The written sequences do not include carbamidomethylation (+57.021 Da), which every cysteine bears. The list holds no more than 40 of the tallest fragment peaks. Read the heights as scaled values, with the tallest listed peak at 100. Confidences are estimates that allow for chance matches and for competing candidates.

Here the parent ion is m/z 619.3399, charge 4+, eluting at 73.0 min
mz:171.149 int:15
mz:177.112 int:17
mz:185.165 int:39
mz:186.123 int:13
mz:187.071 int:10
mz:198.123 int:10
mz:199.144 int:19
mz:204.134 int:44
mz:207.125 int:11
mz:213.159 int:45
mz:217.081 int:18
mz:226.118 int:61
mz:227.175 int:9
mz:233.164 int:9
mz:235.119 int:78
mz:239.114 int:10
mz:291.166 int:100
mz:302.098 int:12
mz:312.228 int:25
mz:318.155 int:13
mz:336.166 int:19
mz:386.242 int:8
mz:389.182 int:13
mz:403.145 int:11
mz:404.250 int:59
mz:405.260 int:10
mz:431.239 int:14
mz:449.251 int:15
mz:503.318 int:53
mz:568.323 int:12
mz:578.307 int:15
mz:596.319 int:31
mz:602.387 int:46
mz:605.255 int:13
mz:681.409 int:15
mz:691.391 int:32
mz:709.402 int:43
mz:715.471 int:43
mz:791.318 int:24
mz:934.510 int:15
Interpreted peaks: 171.149 int VV-CO, 185.165 int LV-CO, 186.123 y2-H2O, 187.071 int DA, 198.123 int PQ-CO, 199.144 int VV, 204.134 y2, 207.125 a2, 213.159 int LV, 217.081 int TD, 226.118 int PQ, 227.175 int IL, 235.119 b2, 239.114 int HT, 291.166 y3, 302.098 int DAD, 312.228 int LVV, 318.155 b3-H2O, 336.166 b3, 386.242 y4-H2O, 389.182 int PQY, 403.145 int TDAD, 404.250 y4, 431.239 b4-H2O, 449.251 b4, 503.318 y5, 568.323 a5, 578.307 b5-H2O, 596.319 b5, 602.387 y6, 605.255 int PQYTD, 681.409 a6, 691.391 b6-H2O, 709.402 b6, 715.471 y7, 934.510 b8
Hits:
* PHTLFLPQYTDADFILVVLSGK (0.50)
* PHTIFLPQYTDADFILVVLSGK (0.50)
Precursor neutral mass: 2473.330 Da

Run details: Digestion of the proteins employed trypsin. Precursors were fragmented using HCD.